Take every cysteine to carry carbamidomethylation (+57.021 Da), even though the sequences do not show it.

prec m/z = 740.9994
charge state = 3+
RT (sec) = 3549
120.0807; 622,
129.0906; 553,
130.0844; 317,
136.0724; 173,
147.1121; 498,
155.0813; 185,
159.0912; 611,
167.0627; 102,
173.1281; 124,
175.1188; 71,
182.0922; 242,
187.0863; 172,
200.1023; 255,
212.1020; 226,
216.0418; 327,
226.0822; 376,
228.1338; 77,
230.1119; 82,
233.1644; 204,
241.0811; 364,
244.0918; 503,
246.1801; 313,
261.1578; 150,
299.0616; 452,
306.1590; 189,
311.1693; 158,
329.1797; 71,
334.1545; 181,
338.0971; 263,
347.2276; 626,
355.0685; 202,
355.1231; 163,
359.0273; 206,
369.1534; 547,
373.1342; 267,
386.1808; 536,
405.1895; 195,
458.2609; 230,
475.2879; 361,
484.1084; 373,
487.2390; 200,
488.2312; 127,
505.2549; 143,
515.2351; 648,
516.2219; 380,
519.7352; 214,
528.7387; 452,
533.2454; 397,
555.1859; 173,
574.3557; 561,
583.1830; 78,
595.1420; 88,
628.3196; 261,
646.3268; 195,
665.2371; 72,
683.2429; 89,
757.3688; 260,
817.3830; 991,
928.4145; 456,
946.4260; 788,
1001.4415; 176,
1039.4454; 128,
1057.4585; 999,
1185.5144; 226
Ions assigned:
immonium F 120.0807
y1-NH3 130.0844
y1 147.1121
immonium W 159.0912
b2-H2O 182.0922
b2 200.1023
int QT-H2O 212.1020
immonium Y(ph) 216.0418
int EN-H2O 226.0822
int VQ 228.1338
int QT 230.1119
int FI-CO 233.1644
int EN 244.0918
y2 246.1801
int FI 261.1578
int WF-CO 306.1590
int VQT-H2O 311.1693
int VQT 329.1797
int WF 334.1545
y3 347.2276
int ENE-H2O 355.1231
b3-NH3 369.1534
int ENE 373.1342
b3 386.1808
int AWF 405.1895
y4-NH3 458.2609
y4 475.2879
a4 505.2549
b4-H2O 515.2351
b4-NH3 516.2219
y8-H2O 2+ 528.7387
b4 533.2454
y5 574.3557
b5-H2O 628.3196
b5 646.3268
b6-H2O 757.3688
y6 817.3830
y7-H2O 928.4145
y7 946.4260
b8-NH3 1001.4415
y8-NH3 1057.4585
y9-H2O 1185.5144
Possible peptides:
  QAWFIENEEQEY(ph)VQTVK (99%)
Formula: C97H142N23O35P | Calculated mass: 2219.9776 Da | Share of listed intensity explained: 78% | Bonds covered: 11 of 16 | Source protein: Annexin A1 (ANXA1, P04083) | Residues: 10-26 | Order not shown by the fragments: Q1-A2, E6-Q10

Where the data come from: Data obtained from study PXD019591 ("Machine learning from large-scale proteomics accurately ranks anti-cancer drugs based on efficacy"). This sample is of Homo sapiens origin. Recorded for this sample: material: cancer cell line. Cleaved with trypsin. Instrument: Q Exactive Plus.